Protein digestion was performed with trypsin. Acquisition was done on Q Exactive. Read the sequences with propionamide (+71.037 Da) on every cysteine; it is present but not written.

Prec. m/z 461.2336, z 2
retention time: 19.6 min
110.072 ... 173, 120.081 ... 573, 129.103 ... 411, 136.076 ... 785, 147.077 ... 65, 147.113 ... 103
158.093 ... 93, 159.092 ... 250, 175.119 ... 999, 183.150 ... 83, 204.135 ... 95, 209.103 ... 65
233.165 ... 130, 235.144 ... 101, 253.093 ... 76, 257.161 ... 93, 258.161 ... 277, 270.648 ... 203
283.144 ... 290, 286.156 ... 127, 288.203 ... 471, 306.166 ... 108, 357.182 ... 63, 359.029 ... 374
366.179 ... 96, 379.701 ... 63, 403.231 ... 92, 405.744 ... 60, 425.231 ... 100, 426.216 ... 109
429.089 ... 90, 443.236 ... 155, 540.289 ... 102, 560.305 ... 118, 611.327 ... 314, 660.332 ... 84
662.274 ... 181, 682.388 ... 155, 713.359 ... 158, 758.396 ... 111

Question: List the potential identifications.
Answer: YFAHDIR, 99%

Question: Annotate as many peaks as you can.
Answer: y1 = 175.12 | y2 = 288.20 | y3 = 403.23 | y4 = 540.29 | y4 2+ = 270.65 | y5 = 611.33 | y5 2+ = 306.17 | y6 = 758.40 | y6 2+ = 379.70 | y1-NH3 = 158.09 | a2 = 283.14 | int(AH) = 209.10 | int(HD) = 253.09 | int(HDI) = 366.18 | imm(H) = 110.07 | imm(F) = 120.08 | imm(Y) = 136.08

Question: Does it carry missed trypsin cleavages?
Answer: Count: 0.

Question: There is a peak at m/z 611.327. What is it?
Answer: Ion: y5. m/z: 611.327. Corresponds to the last 5 residues (AHDIR), charge 1+.

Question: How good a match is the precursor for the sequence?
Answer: The m/z calculates to 461.2325, so the error is +2.4 ppm.

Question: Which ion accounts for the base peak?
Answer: The peak at m/z 175.119 is the ion y1, which here means the last residue (R), charge 1+.